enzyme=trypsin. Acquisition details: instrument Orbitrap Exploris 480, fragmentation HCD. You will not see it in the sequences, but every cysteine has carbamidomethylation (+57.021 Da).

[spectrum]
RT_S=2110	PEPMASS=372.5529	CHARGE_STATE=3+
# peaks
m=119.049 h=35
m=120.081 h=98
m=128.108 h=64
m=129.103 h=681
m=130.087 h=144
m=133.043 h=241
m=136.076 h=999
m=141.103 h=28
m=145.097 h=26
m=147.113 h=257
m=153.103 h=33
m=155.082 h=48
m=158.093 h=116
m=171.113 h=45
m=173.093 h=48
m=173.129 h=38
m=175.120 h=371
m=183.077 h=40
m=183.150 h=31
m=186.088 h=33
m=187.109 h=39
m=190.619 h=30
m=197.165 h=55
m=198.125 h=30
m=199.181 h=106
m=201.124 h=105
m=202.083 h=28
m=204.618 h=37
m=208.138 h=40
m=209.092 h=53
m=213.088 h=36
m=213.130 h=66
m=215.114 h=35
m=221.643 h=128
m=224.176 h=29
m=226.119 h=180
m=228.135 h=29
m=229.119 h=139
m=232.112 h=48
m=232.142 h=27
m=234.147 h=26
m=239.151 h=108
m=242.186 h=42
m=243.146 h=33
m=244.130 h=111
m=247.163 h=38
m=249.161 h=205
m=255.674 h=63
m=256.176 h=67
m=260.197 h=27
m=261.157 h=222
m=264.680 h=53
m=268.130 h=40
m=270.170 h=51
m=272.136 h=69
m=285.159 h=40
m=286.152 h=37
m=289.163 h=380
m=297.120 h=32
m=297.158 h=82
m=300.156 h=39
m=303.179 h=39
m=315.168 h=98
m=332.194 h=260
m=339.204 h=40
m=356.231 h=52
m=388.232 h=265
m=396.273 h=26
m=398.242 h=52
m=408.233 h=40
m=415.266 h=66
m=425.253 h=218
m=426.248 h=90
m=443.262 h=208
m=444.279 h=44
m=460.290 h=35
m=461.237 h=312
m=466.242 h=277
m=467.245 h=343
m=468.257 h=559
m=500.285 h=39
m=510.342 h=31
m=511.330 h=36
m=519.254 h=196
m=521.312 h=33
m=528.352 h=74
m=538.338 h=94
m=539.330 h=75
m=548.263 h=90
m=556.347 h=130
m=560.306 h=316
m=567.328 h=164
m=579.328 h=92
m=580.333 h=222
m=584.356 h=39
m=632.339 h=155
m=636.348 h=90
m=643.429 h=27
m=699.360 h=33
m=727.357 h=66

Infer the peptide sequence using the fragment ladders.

The precursor at m/z 372.5529 with charge 3+ has a neutral mass of 1114.637 Da.

The y ions, taken from the C-terminus, build up from water plus a proton (19.018):
y1 147.113: +128.095 = K
y2 261.157: +114.044 = N
y3 332.194: +71.037 = A
y4 461.237: +129.043 = E
y5 560.306: +99.069 = V
Difference between MH+ and the last y ion: 555.34 = a stretch of undetermined residues

b ladder, read from the N-terminal end, beginning with a proton (1.007):
b2 242.186: +241.179 = a gap consistent with K + L/I
b3 356.231: +114.045 = N
b4 443.262: +87.031 = S
b5 556.347: +113.085 = L/I

These singly charged ions give only part of the sequence: <gap 241.179>NSLVEANK. Leu and Ile weigh the same, so both are written L.

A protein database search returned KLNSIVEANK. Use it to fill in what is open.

- KL: calculated 241.179, observed 241.179
Calculated mass 1114.635 Da; observed 1114.637 Da.

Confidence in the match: 0.99
Labelled peaks: 129.103 = y(1)-H2O; 130.087 = y(1)-NH3; 147.113 = y(1); 213.130 = b(4)-H2O 2+; 224.176 = b(2)-H2O; 242.186 = b(2); 243.146 = y(2)-H2O; 244.130 = y(2)-NH3; 261.157 = y(2); 300.156 = VEA internal; 315.168 = y(3)-NH3; 332.194 = y(3); 339.204 = b(3)-NH3; 356.231 = b(3); 415.266 = a(4); 425.253 = b(4)-H2O; 443.262 = b(4); 461.237 = y(4); 528.352 = a(5); 538.338 = b(5)-H2O; 556.347 = b(5); 560.306 = y(5)
Likely also present: VRPDVCVGGR, 3+, precursor 372.20. Ions: 175.120 = y(1); 232.142 = y(2); 256.176 = b(2); 289.163 = y(3); 388.232 = y(4); 468.257 = b(4); 548.263 = y(5); 567.328 = b(5); 727.357 = b(6)